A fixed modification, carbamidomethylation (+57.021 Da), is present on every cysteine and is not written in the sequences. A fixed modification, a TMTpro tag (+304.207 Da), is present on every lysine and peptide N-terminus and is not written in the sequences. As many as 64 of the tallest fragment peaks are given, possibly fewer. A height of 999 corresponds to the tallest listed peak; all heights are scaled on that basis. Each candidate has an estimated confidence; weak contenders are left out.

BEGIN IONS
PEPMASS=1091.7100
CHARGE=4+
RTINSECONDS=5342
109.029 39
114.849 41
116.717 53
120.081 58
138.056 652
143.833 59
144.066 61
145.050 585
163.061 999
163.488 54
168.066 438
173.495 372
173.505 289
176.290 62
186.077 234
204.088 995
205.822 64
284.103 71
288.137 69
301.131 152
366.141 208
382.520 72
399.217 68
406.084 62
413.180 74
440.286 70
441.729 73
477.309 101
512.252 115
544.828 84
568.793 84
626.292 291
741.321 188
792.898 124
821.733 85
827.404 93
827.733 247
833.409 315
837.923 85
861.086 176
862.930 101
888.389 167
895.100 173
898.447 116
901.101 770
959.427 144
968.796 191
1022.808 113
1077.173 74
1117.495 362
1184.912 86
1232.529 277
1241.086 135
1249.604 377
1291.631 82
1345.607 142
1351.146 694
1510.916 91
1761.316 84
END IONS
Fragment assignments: y4 at 512.252, y5 at 626.292, y6 at 741.321, y7 at 888.389, y8 at 959.427, y10 at 1117.495, y11 at 1232.529, y12 at 1345.607, b4++ at 441.729, b7-NH3++ at 568.793, a1 at 440.286, HexNAc fragment at 138.056, HexNAc fragment at 144.066, HexNAc-2H2O at 168.066, HexNAc-H2O at 186.077, HexNAc at 204.088, HexHexNAc at 366.141, Y0+++ at 833.409, Y1+++ at 901.101, Y2+++ at 968.796, Y3+++ at 1022.808, Y0++ at 1249.604, Y1++ at 1351.146, int(HY) at 301.131, immonium F at 120.081
Putative peptide: YHYN(HexNAc2Hex9)GTLLDGTAFDNSYSR picked at isotope +1, probability 0.90
Modifications: an N-glycan of composition HexNAc2Hex9 on N4
Chemical formula: C175[13C]7H277N29[15N]2O91
Theoretical neutral mass: 4361.8176 Da
Intensity explained: 59%
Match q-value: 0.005
Protein: Peptidyl-prolyl cis-trans isomerase FKBP10 (Fkbp10, Q61576)

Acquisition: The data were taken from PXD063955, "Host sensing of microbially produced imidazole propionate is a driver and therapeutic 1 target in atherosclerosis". Sample from Mus musculus. The protease here was trypsin. How were the spectra acquired? On Orbitrap Fusion, using HCD.